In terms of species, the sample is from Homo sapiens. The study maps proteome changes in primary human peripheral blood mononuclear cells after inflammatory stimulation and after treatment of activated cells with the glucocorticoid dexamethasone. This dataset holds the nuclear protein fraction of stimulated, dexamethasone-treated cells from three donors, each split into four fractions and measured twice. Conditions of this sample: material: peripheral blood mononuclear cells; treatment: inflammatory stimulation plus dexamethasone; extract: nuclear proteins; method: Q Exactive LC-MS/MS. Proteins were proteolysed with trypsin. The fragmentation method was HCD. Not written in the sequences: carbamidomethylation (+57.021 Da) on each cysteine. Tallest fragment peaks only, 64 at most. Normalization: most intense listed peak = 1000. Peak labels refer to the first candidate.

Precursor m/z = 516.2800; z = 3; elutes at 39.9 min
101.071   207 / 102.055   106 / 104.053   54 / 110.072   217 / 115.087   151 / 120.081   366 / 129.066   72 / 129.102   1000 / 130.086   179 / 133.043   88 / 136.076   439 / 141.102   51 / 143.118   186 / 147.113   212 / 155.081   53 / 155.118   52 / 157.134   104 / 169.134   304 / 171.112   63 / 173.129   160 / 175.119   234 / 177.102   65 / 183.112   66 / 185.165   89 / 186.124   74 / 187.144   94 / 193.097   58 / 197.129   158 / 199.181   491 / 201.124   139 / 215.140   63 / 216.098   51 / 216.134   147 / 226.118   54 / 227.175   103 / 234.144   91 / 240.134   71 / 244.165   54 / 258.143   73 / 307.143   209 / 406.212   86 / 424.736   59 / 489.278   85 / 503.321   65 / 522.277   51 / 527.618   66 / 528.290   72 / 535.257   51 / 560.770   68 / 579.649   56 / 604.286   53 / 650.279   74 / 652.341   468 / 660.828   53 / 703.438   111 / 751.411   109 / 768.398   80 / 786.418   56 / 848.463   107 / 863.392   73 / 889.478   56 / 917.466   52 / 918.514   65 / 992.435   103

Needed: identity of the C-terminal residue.
K, that is, lysine.

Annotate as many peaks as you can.
y1 at 147.113, y2 at 307.143, y3 at 406.212, y4 at 535.257, y5 at 650.279, y7 at 863.392, y8 at 992.435, y9++ at 560.770, y10++ at 604.286, y11++ at 660.828, b2 at 227.175, y1-H2O at 129.102, y1-NH3 at 130.086, a2 at 199.181, imm. E at 102.055, imm. C(cam) at 133.043

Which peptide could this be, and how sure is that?
LILSKENVDEVCK
Certainty: 0.90

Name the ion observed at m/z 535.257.
Ion: y4. m/z: 535.257. Corresponds to the last 4 residues (EVCK), charge 1+.

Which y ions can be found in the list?
y1, y2, y3, y4, y5, y7, y8, y9, y10 and y11.

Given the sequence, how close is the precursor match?
The deviation from the calculated m/z of 516.2764 is +7.1 ppm.

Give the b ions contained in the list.
b2.